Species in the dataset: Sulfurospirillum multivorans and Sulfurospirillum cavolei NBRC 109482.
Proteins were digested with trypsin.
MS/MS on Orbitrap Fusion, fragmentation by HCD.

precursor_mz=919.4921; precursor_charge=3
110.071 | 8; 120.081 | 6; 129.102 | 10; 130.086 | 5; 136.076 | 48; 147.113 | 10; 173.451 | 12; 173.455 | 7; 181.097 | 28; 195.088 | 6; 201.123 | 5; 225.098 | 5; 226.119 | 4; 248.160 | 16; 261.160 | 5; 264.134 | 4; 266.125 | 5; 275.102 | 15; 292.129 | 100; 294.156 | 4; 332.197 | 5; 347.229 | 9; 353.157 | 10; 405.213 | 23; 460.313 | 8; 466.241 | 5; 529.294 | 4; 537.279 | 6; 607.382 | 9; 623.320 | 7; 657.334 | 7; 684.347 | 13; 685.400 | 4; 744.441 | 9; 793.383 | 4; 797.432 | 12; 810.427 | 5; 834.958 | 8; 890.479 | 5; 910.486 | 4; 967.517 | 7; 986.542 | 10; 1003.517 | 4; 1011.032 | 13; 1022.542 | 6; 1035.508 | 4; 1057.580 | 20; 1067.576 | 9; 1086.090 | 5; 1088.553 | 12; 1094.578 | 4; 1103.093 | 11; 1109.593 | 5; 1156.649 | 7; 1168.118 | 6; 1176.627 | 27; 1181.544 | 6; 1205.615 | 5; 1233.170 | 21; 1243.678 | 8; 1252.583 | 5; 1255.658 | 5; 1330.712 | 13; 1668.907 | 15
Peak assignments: y1 +K at 147.113 | y2 +T at 248.160 | y3 +V at 347.229 | y4 +L at 460.313 | y5 +F at 607.382 | y6 +H at 744.441 | y8 +NQ at 986.542 | y9 +A at 1057.580 | y9++ at 529.294 | y10 +V at 1156.649 | y11 +S at 1243.678 | y12 +S at 1330.712 | y15 +PQL at 1668.907 | y15++ at 834.958 | y17++ +HQ at 967.517 | y18++ +S at 1011.032 | y19++ +I at 1067.576 | y20++ +A at 1103.093 | y21++ +F at 1176.627 | y22++ +I at 1233.170 | b2 +YQ at 292.129 | b3 +I at 405.213 | b5 +FA at 623.320 | b9 at 1088.553 | b11++ +PQ at 657.334 | b21++ at 1205.615 | y1-H2O at 129.102 | y1-NH3 at 130.086 | y16-NH3++ at 890.479 | y20-NH3++ at 1094.578 | y21-NH3++ at 1168.118 | b2-NH3 at 275.102 | a2 at 264.134 | int. IS at 201.123 | int. SH at 225.098 | int. QP at 226.119 | int. IF at 261.160 | int. HQ at 266.125 | int. IFA at 332.197 | int. SHQ at 353.157 | int. ISHQ at 466.241 | Imm-H at 110.071 | Imm-F at 120.081 | Imm-Y at 136.076
Proposed peptide: YQIFAISHQPQLSSVANQHFLVTK
Probability correct: 99%
Calculated mass: 2755.4446 Da
Mass error: +3.6 ppm
Matched intensity: 79%
Bonds covered: 19 of 23
Organism: Sulfurospirillum multivorans
Neutral mass: 2755.454 Da
Order not shown by the fragments: Y1-Q2, H8-Q9, P10-Q11, N17-Q18